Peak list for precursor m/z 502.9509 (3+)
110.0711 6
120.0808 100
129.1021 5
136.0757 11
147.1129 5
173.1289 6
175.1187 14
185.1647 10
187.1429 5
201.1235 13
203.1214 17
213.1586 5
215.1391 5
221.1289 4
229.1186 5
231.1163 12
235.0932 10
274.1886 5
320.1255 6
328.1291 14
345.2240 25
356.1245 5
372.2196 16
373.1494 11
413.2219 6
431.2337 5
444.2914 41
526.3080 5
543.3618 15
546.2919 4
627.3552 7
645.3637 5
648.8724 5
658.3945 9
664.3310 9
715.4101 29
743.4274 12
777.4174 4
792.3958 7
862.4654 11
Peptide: MVVTLTFGDVVAVR (almost certain, 99%)
Molecular formula: C68H115N17O19S | Calculated mass: 1505.8276 Da | Explained intensity: 67% | Bond coverage: 10 of 13 | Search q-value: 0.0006 | Source protein: Fatty acid-binding protein, brain (Fabp7, P55051) | Neutral mass: 1505.831 Da
Fragment assignments: 120.0808 = imm F; 173.1289 = internal VT-CO; 175.1187 = y1; 187.1429 = internal TL-CO; 201.1235 = internal VT; 203.1214 = a2; 215.1391 = internal TL; 231.1163 = b2; 274.1886 = y2; 320.1255 = internal FGD; 345.2240 = y3; 413.2219 = b4-H2O; 431.2337 = b4; 444.2914 = y4; 526.3080 = b5-H2O; 543.3618 = y5; 627.3552 = b6-H2O; 645.3637 = b6; 658.3945 = y6; 715.4101 = y7

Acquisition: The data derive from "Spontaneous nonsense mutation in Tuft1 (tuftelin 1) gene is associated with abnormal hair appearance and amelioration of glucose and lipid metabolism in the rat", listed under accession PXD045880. The material is from Rattus norvegicus. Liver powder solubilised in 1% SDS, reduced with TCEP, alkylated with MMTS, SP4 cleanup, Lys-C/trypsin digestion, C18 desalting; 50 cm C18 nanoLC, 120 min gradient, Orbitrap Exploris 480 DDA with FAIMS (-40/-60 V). Recorded for this sample: strain: BXH6 recombinant inbred; material: liver; genotype: wild type. Digestion of the proteins employed trypsin. Instrument: Orbitrap Exploris 480 (fragmentation by HCD).